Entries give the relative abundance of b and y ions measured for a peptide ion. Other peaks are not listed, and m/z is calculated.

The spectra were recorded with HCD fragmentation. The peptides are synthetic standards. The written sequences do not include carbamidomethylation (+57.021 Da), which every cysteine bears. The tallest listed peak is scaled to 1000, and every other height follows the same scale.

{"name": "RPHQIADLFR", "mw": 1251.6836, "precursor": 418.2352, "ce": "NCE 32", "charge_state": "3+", "data": [[254.161,1000,"b2"],[621.336,943,"y5"],[260.143,736,"b4²⁺"],[435.271,720,"y3"],[391.220,670,"b3"],[519.279,555,"b4"],[550.298,519,"y4"],[734.420,398,"y6"],[175.119,327,"y1"],[322.187,160,"y2"],[862.478,114,"y7"],[196.114,97,"b3²⁺"],[316.685,71,"b5²⁺"],[409.717,52,"b7²⁺"],[500.272,47,"y8²⁺"],[818.427,46,"b7"],[632.363,29,"b5"],[352.204,28,"b6²⁺"]]}

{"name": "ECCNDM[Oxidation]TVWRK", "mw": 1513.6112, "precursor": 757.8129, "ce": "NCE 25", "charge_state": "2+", "data": [[489.293,1000,"y3"],[693.292,937,"y10²⁺"],[836.445,765,"y6"],[1225.545,753,"y9"],[613.276,606,"y9²⁺"],[290.081,599,"b2"],[1065.515,553,"y8"],[689.409,530,"y5"],[303.214,525,"y2"],[679.181,463,"b5"],[951.472,461,"y7"],[588.362,385,"y4"],[147.113,290,"y1"]]}

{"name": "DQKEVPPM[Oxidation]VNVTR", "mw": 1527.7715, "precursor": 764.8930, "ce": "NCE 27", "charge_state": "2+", "data": [[929.487,1000,"y8"],[600.299,495,"b5"],[501.230,241,"b4"],[707.380,198,"y12²⁺"],[643.350,174,"y11²⁺"],[1028.556,165,"y9"],[1157.598,162,"y10"],[244.093,69,"b2"],[175.119,50,"y1"]]}

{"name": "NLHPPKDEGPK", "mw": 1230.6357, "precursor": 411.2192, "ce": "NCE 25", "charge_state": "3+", "data": [[434.232,1000,"y8²⁺"],[502.762,518,"y9²⁺"],[867.457,181,"y8"],[559.299,126,"b5"],[559.304,126,"y10²⁺"],[545.257,123,"y5"],[365.193,118,"b3"],[430.230,117,"y4"],[301.187,92,"y3"],[770.404,82,"y7"],[385.706,64,"y7²⁺"],[228.134,45,"b2"],[494.746,25,"b9²⁺"],[147.113,19,"y1"],[244.166,19,"y2"],[401.714,18,"b7²⁺"],[673.352,17,"y6"],[273.132,10,"y5²⁺"],[543.272,8,"b10²⁺"],[466.235,7,"b8²⁺"],[462.246,7,"b4"],[337.179,6,"y6²⁺"],[344.200,5,"b6²⁺"],[687.394,4,"b6"],[988.485,2,"b9"],[280.153,2,"b5²⁺"]]}